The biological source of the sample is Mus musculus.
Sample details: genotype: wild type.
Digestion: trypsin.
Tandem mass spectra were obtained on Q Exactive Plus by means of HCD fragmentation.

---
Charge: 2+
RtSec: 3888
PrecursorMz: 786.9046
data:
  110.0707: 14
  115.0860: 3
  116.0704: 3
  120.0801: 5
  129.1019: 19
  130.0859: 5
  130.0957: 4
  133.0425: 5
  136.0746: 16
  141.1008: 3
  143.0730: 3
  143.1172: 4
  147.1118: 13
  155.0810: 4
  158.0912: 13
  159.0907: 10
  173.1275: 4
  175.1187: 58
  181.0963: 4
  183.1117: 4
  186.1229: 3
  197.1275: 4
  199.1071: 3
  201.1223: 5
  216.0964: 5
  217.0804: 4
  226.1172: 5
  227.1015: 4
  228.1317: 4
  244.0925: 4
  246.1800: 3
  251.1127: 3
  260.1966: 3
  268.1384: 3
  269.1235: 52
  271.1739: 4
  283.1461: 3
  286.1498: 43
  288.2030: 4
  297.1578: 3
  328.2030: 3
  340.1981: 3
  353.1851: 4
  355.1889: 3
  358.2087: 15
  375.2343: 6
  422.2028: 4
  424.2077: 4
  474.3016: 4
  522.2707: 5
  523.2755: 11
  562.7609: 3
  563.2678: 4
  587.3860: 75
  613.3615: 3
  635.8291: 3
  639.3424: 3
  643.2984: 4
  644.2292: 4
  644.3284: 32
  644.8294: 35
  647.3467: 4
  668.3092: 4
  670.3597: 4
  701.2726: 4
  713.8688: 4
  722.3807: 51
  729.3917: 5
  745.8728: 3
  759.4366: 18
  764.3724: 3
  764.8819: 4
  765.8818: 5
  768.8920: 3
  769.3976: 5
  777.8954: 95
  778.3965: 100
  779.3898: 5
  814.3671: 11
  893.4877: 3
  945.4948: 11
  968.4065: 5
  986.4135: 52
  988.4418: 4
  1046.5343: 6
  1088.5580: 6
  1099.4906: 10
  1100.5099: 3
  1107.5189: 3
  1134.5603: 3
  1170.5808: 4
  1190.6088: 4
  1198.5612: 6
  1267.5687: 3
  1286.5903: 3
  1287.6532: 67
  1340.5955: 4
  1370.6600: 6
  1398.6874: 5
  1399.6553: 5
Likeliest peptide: ERPGSTGEGDLVSLR, confident, 99%
Modified residues: none; Molecular formula: C64H109N21O25; Error: +2.7 ppm; Matched intensity: 72%
Fragment annotation: {"155.08": "internal PG", "158.09": "y1-NH3", "173.13": "internal SL-CO", "175.12": "y1", "183.11": "internal SL-H2O", "201.12": "internal SL", "244.09": "internal GEG", "268.14": "b2-H2O", "269.12": "b2-NH3", "271.17": "y2-NH3", "286.15": "b2", "288.20": "y2", "358.21": "y3-NH3", "375.23": "y3", "474.30": "y4", "587.39": "y5", "643.30": "b13²⁺", "644.33": "y13²⁺", "644.83": "y13²⁺ isotope", "713.87": "y14-NH3²⁺", "722.38": "y14²⁺", "759.44": "y7", "777.90": "p-H2O²⁺", "778.40": "p-NH3²⁺", "814.37": "b8", "945.49": "y9", "968.41": "b10-H2O", "986.41": "b10", "1046.53": "y10", "1099.49": "b11", "1190.61": "y12", "1198.56": "b12", "1287.65": "y13", "1398.69": "b14"}